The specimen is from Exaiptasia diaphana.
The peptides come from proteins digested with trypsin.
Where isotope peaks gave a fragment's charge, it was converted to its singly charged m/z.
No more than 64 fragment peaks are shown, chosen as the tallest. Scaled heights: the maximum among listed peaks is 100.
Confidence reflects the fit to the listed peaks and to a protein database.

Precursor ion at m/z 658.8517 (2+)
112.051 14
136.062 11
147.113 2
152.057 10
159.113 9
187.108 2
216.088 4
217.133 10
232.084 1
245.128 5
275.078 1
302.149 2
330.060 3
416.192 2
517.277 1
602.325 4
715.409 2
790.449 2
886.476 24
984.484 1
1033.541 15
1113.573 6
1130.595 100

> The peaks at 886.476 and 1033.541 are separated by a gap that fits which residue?
The residue matching the gap of 147.065 is phenylalanine (F), residue mass 147.068.

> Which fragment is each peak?
147.113 is y1, 602.325 is y5, 715.409 is y6, 886.476 is y8, 1033.541 is y9, 517.277 is y9^2+, 1130.595 is y10, 187.108 is b2, 1113.573 is y10-17, 159.113 is a2, 217.133 is internal-PF-28, 245.128 is internal-PF, 302.149 is internal-PFG, 416.192 is internal-PFGN

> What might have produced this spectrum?
SVPFGNINNNLK
Est. probability: 0.99

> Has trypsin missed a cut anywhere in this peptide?
Count: 0.

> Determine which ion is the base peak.
m/z 1130.595 is identified as y10, representing the last 10 residues (PFGNINNNLK), charge 1+.

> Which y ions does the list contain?
y1, y5, y6, y8, y9 and y10.

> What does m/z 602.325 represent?
The m/z 602.325 peak is y5, meaning the last 5 residues (NNNLK), charge 1+.